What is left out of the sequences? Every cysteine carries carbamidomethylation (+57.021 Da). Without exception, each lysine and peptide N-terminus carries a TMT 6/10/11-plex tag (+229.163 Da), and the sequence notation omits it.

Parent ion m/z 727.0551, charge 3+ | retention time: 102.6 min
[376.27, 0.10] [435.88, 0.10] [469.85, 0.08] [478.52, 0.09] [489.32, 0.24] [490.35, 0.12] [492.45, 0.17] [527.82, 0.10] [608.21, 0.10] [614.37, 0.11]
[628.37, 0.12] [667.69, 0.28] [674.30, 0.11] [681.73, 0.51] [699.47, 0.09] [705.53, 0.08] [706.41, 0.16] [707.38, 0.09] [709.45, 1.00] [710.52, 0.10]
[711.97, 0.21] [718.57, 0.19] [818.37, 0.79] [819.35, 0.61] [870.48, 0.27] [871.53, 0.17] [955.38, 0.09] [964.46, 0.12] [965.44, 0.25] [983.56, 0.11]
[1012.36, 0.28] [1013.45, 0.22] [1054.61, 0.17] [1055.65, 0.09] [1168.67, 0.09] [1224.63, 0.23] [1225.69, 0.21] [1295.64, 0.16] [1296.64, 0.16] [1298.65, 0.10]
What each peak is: 608.21 is y6; 818.37 is y8; 955.38 is y9; 1012.36 is y10; 870.48 is b7; 435.88 is b7++; 983.56 is b8; 492.45 is b8++; 1054.61 is b9; 527.82 is b9++; 1224.63 is b11; 681.73 is b12++; 871.53 is b7 isotope; 1013.45 is y10 isotope; 1055.65 is b9 isotope; 1225.69 is b11 isotope
Match: VNIEGGAIALGHPLGASGCR[+0.9840], low
Observed mass: 2178.143 Da

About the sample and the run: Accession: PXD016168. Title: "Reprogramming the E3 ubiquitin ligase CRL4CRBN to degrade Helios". Derived from Homo sapiens. Sample conditions: run type: fraction series; strain: Jurkat; material: cells; health: T-cell acute lymphoblastic leukemia cell line; time: 4 hours; tmt channels: vehicle (DMSO) x3, ALV1 1 µM, ALV2 1 µM; fraction: 4. The protease here was trypsin. How were the spectra acquired? On Orbitrap Fusion Lumos, using CID. The fragment scans are low resolution (about ±0.5 m/z).